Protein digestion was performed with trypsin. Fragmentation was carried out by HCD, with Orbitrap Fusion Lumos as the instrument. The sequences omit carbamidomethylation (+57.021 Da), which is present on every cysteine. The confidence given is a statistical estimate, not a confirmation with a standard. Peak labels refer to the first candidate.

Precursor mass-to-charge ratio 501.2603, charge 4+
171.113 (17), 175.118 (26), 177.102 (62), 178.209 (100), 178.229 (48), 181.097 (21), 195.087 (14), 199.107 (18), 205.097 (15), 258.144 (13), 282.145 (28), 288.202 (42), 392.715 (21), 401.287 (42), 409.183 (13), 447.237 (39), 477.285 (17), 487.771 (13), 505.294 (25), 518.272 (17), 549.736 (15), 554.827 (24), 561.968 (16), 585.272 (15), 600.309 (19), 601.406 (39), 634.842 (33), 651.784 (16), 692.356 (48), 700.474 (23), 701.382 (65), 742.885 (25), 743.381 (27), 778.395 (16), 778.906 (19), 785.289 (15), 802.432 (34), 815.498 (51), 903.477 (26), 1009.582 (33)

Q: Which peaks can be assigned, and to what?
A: {"y1 +R": 175.118, "y2 +L": 288.202, "y3 +L": 401.287, "y5 +VT": 601.406, "y6 +V": 700.474, "y7 +D": 815.498, "y9 +GH": 1009.582, "y9 2+": 505.294, "y10 2+ +V": 554.827, "y11 2+ +C": 634.842, "y12 2+ +D": 692.356, "y13 2+ +T": 742.885, "y14 2+ +A": 778.395, "b2 +GF": 205.097, "b3 +K(+114.04)": 447.237, "b4 +A": 518.272, "b11 2+": 651.784, "b10-H2O 2+": 585.272, "a2": 177.102, "GH internal": 195.087, "VGHD internal": 409.183, "y13 2+ 13C": 743.381}

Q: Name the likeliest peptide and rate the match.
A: GFK(+114.04)ATDCVGHDVVTLLR [0.99]

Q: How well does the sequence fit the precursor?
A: The calculated m/z comes out at 501.2598, for an error of +0.9 ppm.

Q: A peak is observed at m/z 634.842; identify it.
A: m/z 634.842 corresponds to y11 2+, i.e. the last 11 residues (CVGHDVVTLLR), charge 2+.

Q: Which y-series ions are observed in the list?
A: y1, y2, y3, y5, y6, y7, y9, y10, y11, y12, y13 and y14.